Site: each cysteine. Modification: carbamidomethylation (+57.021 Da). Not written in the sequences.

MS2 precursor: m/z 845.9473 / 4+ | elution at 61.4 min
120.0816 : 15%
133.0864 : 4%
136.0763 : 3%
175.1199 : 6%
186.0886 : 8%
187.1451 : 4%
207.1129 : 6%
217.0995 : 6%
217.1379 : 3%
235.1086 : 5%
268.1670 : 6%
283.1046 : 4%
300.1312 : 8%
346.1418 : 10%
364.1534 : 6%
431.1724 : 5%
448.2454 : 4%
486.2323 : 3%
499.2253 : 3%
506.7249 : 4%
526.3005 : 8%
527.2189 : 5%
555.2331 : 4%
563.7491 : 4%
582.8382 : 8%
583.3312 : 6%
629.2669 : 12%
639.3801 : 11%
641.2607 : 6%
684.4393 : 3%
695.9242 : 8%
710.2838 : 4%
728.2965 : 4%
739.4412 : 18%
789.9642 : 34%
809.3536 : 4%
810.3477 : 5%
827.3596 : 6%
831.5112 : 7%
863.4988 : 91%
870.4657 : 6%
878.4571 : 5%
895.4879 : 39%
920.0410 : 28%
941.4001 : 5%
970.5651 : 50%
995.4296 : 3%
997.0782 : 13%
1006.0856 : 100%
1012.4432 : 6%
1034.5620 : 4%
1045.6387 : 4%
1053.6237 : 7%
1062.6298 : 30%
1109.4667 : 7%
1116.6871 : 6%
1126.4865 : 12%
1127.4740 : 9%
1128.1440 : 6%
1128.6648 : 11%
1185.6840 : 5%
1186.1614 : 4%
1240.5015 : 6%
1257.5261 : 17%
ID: FSEYNSVNANMIATLFTSLLLRPPPNLMAR
Confidence: confident
Alternatives: nothing close
Mods: none; Theoretical neutral mass: 3379.7421 Da; Matched intensity: 84%; Bond coverage: 22 of 29; Source protein: Inositol polyphosphate 5-phosphatase OCRL (OCRL, Q01968); Protein positions: 849-878
Peak labels: 175.12 is y(1) +R, 895.49 is y(8), 448.25 is y(8)(2+), 526.30 is y(9)(2+) +R, 582.84 is y(10)(2+) +L, 639.38 is y(11)(2+) +L, 695.92 is y(12)(2+) +L, 739.44 is y(13)(2+) +S, 789.96 is y(14)(2+) +T, 863.50 is y(15)(2+) +F, 920.04 is y(16)(2+) +L, 970.57 is y(17)(2+) +T, 1006.09 is y(18)(2+) +A, 1062.63 is y(19)(2+) +I, 1128.14 is y(20)(2+) +M, 235.11 is b(2) +FS, 364.15 is b(3) +E, 527.22 is b(4) +Y, 641.26 is b(5) +N, 728.30 is b(6) +S, 827.36 is b(7) +V, 941.40 is b(8) +N, 1012.44 is b(9) +A, 1126.49 is b(10) +N, 1257.53 is b(11) +M, 878.46 is y(8)-NH3, 1034.56 is y(9)-NH3, 997.08 is y(18)-H2O(2+), 1053.62 is y(19)-H2O(2+), 217.10 is b(2)-H2O, 346.14 is b(3)-H2O, 710.28 is b(6)-H2O, 809.35 is b(7)-H2O, 1109.47 is b(10)-NH3, 1240.50 is b(11)-NH3, 207.11 is a(2), 186.09 is int(NA), 300.13 is int(NAN), 431.17 is int(NANM), 120.08 is imm(F), 136.08 is imm(Y)

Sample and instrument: In terms of species, the sample is from Homo sapiens. Enzyme: trypsin. Method used for fragmentation: HCD.